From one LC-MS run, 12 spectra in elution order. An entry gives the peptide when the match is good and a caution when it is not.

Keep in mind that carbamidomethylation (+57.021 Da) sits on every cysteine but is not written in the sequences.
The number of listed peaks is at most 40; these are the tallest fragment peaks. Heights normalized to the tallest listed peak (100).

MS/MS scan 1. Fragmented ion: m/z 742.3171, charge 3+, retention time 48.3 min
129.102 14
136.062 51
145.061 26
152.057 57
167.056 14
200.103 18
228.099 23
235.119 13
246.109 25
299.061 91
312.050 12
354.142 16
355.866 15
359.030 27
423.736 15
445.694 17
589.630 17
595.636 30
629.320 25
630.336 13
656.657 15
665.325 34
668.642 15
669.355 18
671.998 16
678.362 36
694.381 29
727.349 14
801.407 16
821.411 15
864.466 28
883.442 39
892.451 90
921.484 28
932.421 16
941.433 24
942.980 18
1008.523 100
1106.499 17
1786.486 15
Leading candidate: SGTGSGGST(+79.97)PHISGPGPGRPSS(+79.97)K (25%); alternatively SGTGSGGST(+79.97)PHISGPGPGRPS(+79.97)SK (20%); alternatively SGTGSGGS(+79.97)TPHISGPGPGRPSS(+79.97)K (15%); alternatively SGTGS(+79.97)GGSTPHISGPGPGRPSS(+79.97)K (10%); alternatively other (30%)
Interpreted peaks (best match): 129.102 is y(1)-18; 145.061 is b(2); 228.099 is b(3)-18; 246.109 is b(3); 678.362 is y(14)-98(2+); 727.349 is y(14)(2+); 864.466 is y(9)-98; 921.484 is y(10)-98; 941.433 is y(20)-98(2+); 1008.523 is y(11)-98; 1106.499 is y(11)

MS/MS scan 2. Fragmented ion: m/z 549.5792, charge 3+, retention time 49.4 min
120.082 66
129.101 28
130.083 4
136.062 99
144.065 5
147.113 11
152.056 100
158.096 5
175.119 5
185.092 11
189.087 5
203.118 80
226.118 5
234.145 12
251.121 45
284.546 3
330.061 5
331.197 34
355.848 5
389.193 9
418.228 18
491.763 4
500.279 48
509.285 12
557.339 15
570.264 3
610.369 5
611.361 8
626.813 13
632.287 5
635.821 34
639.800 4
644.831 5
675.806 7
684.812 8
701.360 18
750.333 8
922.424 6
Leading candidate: FMEQSRS(+79.97)PSVSPSK (60%); alternatively FMEQSRSPS(+79.97)VSPSK (20%); alternatively FMEQS(+79.97)RSPSVSPSK (10%); alternatively other (10%)
Protein: Syndetin (VPS50, Q96JG6); Protein's organism: Homo sapiens
Interpreted peaks (best match): 120.082 is imm(F); 129.101 is y(1)-18; 147.113 is y(1); 234.145 is y(2); 251.121 is a(2); 331.197 is y(3); 418.228 is y(4); 635.821 is y(12)-98(2+); 675.806 is y(12)-18(2+); 684.812 is y(12)(2+); 750.333 is y(13)(2+)

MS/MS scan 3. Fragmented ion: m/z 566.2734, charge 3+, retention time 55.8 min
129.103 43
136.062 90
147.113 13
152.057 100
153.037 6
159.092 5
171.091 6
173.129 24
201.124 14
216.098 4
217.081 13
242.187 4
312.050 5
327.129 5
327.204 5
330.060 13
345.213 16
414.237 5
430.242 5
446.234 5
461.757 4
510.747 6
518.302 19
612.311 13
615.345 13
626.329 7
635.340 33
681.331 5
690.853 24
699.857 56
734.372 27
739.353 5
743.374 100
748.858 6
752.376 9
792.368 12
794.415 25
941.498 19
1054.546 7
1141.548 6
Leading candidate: no peptide assigned

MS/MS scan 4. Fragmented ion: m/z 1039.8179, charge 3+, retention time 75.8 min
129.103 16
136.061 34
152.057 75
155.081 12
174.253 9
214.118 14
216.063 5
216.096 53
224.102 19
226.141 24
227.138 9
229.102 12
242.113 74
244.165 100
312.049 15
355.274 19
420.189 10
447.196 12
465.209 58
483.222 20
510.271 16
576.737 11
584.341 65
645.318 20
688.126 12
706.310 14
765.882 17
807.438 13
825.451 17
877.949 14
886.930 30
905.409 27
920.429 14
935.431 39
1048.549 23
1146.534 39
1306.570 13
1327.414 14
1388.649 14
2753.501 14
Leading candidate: TNLTSQSSTTNLPGSPGSPGSPGSPGS(+79.97)PGSVPK (80%); alternatively TNLTSQSSTTNLPGSPGSPGSPGS(+79.97)PGSPGSVPK (10%)
Protein: Serine/threonine-protein phosphatase 4 regulatory subunit 3A (PPP4R3A, Q6IN85); Protein's organism: Homo sapiens
Interpreted peaks (best match): 129.103 is y(1)-18; 155.081 is int PG; 216.096 is b(2); 224.102 is int PGS-18; 227.138 is y(2)-17; 242.113 is int PGS; 244.165 is y(2); 483.222 is int PGSPGS; 584.341 is y(6); 645.318 is b(6); 765.882 is y(18)-98(2+); 807.438 is y(9)-98; 905.409 is y(9); 920.429 is b(9); 935.431 is y(21)(2+); 1048.549 is y(12)-98; 1146.534 is y(12)

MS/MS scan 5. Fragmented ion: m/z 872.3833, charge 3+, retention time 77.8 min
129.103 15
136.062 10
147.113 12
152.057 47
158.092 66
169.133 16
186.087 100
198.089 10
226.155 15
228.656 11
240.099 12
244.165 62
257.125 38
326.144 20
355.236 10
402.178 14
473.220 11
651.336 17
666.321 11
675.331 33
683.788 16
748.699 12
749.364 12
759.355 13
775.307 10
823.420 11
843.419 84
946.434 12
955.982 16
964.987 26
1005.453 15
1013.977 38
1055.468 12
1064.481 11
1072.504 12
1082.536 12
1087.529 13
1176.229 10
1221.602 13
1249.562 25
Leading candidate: NAASFPLRS(+79.97)PQPVCS(+79.97)PAGSEGTPK (90%)
Mods: phosphorylation on S9 and phosphorylation on S15; Molecular formula: C105H169N31O41P2S; Protein: Nipped-B-like protein (NIPBL, Q6KC79); Protein's organism: Homo sapiens; Order not shown by the fragments: N1-A2, S4-Q11, P12-S15, P16-A17, G18-T22
Interpreted peaks: 129.103 is y(1)-18; 147.113 is y(1); 158.092 is a(2); 186.087 is b(2); 226.155 is y(2)-18; 240.099 is b(3)-17; 244.165 is y(2); 257.125 is b(3); 326.144 is b(4)-18; 675.331 is y(7); 683.788 is y(13)(2+); 759.355 is int PLRS(+79.97)PQ; 843.419 is y(9); 1013.977 is y(19)-98(2+); 1249.562 is b(11)

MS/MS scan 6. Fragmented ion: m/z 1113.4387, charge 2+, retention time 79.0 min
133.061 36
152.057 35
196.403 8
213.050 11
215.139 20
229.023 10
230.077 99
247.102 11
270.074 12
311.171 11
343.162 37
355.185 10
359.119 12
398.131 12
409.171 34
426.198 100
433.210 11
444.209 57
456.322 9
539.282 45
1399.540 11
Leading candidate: no reliable match

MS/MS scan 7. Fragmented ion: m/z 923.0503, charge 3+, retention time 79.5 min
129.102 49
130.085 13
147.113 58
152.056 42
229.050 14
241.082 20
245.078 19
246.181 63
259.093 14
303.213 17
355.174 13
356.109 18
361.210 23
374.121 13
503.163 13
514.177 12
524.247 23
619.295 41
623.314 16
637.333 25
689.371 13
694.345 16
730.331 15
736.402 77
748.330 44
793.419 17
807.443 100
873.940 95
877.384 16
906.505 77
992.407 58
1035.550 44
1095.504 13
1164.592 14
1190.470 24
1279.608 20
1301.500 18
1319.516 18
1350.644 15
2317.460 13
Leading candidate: not identified

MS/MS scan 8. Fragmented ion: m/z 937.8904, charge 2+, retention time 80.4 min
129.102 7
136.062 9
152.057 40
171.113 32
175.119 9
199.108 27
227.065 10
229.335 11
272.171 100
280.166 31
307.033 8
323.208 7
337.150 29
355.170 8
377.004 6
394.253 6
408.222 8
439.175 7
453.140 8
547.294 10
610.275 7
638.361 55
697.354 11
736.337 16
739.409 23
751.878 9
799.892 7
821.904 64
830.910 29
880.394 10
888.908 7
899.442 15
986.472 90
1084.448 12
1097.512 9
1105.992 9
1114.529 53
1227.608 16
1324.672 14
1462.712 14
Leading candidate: TPSS(+79.97)PLQSCTPSLS(+79.97)PR (60%); alternatively TPS(+79.97)SPLQSCTPSLS(+79.97)PR (30%)
Protein: Adrenocortical dysplasia protein homolog (ACD, Q96AP0); Protein's organism: Homo sapiens
Interpreted peaks (best match): 171.113 is a(2); 175.119 is y(1); 199.108 is b(2); 272.171 is y(2); 439.175 is y(3); 453.140 is b(4); 638.361 is y(6)-98; 736.337 is y(6); 739.409 is y(7)-98; 888.908 is parent-98(2+); 899.442 is y(8)-98; 986.472 is y(9)-98; 1084.448 is y(9); 1114.529 is y(10)-98; 1227.608 is y(11)-98; 1324.672 is y(12)-98

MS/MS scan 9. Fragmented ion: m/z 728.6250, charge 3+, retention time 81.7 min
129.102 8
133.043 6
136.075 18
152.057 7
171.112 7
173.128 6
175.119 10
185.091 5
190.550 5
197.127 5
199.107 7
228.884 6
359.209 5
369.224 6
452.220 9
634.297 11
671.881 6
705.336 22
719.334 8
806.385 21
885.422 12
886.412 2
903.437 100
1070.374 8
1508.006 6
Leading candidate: TASDTDSS(+79.97)YCIPTAGMSPSR (20%); alternatively TASDTDS(+79.97)SYCIPTAGMSPSR (20%); alternatively TAS(+79.97)DTDSSYCIPTAGMSPSR (15%); alternatively T(+79.97)ASDTDSSYCIPTAGMSPSR (15%); alternatively other (30%)
Interpreted peaks (best match): 133.043 is imm(C(cam)); 136.075 is imm(Y); 171.112 is int PT-28; 175.119 is y(1); 185.091 is int SP; 199.107 is int PT; 359.209 is y(3); 452.220 is y(9)(2+); 634.297 is y(6); 705.336 is y(7); 806.385 is y(8); 885.422 is y(9)-18; 886.412 is y(9)-17; 903.437 is y(9); 1070.374 is b(10)-98

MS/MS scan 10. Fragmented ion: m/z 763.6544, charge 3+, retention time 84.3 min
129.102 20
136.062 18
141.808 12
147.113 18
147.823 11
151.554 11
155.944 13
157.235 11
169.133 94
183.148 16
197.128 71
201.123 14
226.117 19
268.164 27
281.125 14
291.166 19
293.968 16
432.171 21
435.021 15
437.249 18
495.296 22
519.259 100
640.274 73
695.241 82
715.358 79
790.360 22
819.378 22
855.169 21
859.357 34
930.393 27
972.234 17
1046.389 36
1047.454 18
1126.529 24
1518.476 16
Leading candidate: AASS(+79.97)PSNPAALPVASDSS(+79.97)PMGSK (35%); alternatively AASS(+79.97)PSNPAALPVAS(+79.97)DSSPMGSK (15%); alternatively AASS(+79.97)PSNPAALPVASDS(+79.97)SPMGSK (10%); alternatively AASSPS(+79.97)NPAALPVASDSS(+79.97)PMGSK (5%); alternatively other (35%)
Interpreted peaks (best match): 129.102 is y(1)-18; 147.113 is y(1); 268.164 is int PVA; 291.166 is y(3); 519.259 is y(5); 695.241 is b(7); 1046.389 is y(10); 1047.454 is b(11)

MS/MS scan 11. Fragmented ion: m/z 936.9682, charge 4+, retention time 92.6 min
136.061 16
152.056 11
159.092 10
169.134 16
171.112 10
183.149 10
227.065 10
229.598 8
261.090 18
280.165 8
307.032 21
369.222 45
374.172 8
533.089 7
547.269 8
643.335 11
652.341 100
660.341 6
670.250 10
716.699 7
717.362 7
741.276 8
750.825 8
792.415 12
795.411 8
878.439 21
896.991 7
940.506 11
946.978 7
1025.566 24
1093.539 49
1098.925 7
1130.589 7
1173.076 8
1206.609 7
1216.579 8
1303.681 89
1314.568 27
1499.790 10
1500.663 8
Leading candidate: no confident match

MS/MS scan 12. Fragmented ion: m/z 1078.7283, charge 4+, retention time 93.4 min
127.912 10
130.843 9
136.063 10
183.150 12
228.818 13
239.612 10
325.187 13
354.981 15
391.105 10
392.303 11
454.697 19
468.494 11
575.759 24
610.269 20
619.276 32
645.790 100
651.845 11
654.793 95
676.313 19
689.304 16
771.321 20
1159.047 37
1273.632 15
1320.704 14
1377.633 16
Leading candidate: unassigned

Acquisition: Origin (species): Homo sapiens. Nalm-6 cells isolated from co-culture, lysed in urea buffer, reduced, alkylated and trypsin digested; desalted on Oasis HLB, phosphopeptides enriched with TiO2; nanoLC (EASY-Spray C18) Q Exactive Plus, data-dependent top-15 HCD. The sample: strain: Nalm-6; material: leukaemia cells isolated from co-culture; health: acute lymphoblastic leukaemia; medium: RPMI 1640 with 10% FBS; extract: phosphopeptides (TiO2 enrichment). The peptides result from digestion with trypsin.